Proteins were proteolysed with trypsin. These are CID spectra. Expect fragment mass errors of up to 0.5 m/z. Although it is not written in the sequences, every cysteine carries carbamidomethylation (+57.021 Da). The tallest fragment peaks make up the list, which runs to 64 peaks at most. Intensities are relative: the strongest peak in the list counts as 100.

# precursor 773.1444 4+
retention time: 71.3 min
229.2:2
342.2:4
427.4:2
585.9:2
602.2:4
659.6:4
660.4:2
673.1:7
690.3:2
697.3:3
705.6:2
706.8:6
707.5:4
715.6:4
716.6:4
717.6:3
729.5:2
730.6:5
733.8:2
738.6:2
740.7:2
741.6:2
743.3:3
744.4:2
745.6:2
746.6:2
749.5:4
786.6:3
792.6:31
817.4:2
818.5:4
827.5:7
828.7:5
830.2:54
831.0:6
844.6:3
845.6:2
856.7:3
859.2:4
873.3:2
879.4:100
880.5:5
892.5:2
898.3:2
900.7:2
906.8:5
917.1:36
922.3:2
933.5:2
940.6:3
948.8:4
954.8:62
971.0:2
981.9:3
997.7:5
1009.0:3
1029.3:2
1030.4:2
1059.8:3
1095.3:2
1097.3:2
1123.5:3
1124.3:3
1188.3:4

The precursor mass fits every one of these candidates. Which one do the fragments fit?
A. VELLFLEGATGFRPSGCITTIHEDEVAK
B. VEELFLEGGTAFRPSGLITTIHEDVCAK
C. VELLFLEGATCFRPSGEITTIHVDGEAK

Candidate A. Ion types: b and y; matched: 27 for A, 13 for B and 22 for C.

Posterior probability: 0.99
Ions assigned: [(229.2, "b2"), (342.2, "b3"), (690.3, "y6"), (715.6, "b6"), (792.6, "y22+++"), (827.5, "y7"), (830.2, "y23+++"), (844.6, "b7"), (879.4, "y24+++"), (917.1, "y25+++"), (940.6, "y8"), (954.8, "y26+++"), (1009.0, "y18++"), (1059.8, "y19++"), (1095.3, "y20++"), (1188.3, "y22++")]